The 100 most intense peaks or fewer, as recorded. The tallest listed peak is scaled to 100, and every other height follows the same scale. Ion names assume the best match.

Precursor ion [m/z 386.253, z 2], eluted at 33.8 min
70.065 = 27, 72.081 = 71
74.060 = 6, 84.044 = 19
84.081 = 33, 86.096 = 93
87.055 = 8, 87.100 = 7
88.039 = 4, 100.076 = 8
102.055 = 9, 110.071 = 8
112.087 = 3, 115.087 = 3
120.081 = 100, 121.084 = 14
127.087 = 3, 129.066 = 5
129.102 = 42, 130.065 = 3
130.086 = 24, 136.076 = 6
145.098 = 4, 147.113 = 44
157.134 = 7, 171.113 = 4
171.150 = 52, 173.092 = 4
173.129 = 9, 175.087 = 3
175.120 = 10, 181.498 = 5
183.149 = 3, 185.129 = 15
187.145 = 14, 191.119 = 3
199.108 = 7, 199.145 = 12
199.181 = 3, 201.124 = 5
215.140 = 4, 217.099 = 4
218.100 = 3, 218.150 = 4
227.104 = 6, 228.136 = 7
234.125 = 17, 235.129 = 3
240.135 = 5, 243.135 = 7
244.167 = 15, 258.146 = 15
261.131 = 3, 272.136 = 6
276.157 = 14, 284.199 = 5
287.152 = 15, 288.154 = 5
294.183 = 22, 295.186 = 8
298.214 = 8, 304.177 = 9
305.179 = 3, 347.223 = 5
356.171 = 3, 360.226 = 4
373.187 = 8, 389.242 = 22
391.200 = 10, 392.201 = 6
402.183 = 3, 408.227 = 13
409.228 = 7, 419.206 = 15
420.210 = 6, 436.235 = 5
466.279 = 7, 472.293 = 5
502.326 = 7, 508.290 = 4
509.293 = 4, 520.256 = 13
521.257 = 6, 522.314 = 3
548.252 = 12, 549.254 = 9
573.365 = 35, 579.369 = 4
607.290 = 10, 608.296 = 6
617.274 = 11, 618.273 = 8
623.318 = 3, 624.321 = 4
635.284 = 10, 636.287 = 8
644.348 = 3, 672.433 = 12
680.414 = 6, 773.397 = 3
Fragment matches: 86.096 is imm L/I | 72.081 is imm V | 171.150 is a2 | 147.113 is y1 | 129.102 is y1-H2O | 573.365 is y5 | 84.081 is imm K-NH3 | 130.086 is y1-NH3 | 389.242 is y3 | 84.044 is imm E-H2O | 258.146 is y2-H2O | 276.157 is y2 | 199.145 is b2 | 672.433 is y6 | 102.055 is imm E | 298.214 is internal AIL | 87.100 is imm L/I M+1 | 502.326 is y4 | 284.199 is internal VAI
Rank 1: VVAILEK
Confidence in the match: 99%
Cleavages seen: 6 of 6; From protein: Nucleosome assembly protein (Nap) protein (TGME49_256060, S8GBJ8); Protein's organism: Toxoplasma gondii; Precursor neutral mass: 770.491 Da; Order not shown by the fragments: none
Another precursor seems to contribute: FRDESLNFK, 3+, precursor 385.86. Ions: 294.183 is y2 | 304.177 is b2 | 408.227 is y3 | 419.206 is b3 | 548.252 is b4 | 635.284 is b5

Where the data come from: Source species: Toxoplasma gondii ME49. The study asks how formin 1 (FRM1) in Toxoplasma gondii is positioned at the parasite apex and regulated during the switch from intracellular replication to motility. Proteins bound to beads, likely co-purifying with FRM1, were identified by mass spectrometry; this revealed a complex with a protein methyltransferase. Recorded for this sample: strain: ME49; extract: in-gel tryptic digest. The proteins were cleaved with trypsin. The peptides were measured on Orbitrap Eclipse.